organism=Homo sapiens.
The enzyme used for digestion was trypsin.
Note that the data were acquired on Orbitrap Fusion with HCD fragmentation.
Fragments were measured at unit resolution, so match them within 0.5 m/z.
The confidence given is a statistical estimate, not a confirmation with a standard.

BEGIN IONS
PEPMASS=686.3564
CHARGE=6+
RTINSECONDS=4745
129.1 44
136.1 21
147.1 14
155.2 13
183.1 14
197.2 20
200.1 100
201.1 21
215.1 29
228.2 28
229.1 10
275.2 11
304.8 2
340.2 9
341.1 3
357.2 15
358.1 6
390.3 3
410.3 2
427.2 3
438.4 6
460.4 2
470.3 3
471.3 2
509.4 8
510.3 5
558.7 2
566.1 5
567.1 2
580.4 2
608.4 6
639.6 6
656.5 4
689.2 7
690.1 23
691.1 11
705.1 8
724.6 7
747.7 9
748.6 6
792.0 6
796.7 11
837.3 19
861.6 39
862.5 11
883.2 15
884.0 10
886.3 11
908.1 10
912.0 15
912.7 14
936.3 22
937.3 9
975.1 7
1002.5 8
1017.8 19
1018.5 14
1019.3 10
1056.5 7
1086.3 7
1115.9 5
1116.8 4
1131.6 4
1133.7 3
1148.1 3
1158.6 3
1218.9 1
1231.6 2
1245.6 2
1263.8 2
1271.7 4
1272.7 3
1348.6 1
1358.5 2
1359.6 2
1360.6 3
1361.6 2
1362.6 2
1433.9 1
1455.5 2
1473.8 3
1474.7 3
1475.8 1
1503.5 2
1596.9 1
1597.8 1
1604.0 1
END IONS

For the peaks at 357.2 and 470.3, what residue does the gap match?
Gap of 113.1 observed, consistent with residue mass 113.1 for leucine or isoleucine (L/I).

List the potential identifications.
{"NIEIDSPYEISRAPDELHYTYLDTFGRPVIVAYKK": "confident, 99%"}

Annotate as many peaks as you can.
129.1 y(1)-H2O | 136.1 Imm-Y | 147.1 y(1) | 200.1 a(2) | 228.2 b(2) | 275.2 y(2) | 304.8 y(5)(2+) | 340.2 b(3)-NH3 | 357.2 b(3) | 438.4 y(3) | 470.3 b(4) | 509.4 y(4) | 566.1 y(10)(2+) | 608.4 y(5) | 639.6 y(11)(2+) | 690.1 y(12)(2+) | 724.6 y(18)(3+) | 747.7 y(13)(2+) | 936.3 y(16)(2+) | 1017.8 y(17)(2+) | 1086.3 y(18)(2+) | 1115.9 y(28)(3+) | 1133.7 y(19)-H2O(2+) | 1148.1 y(29)(3+)

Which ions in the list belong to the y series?
y1, y2, y3, y4, y5, y10, y11, y12, y13, y16, y17, y18, y28 and y29.

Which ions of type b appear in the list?
b2, b3 and b4.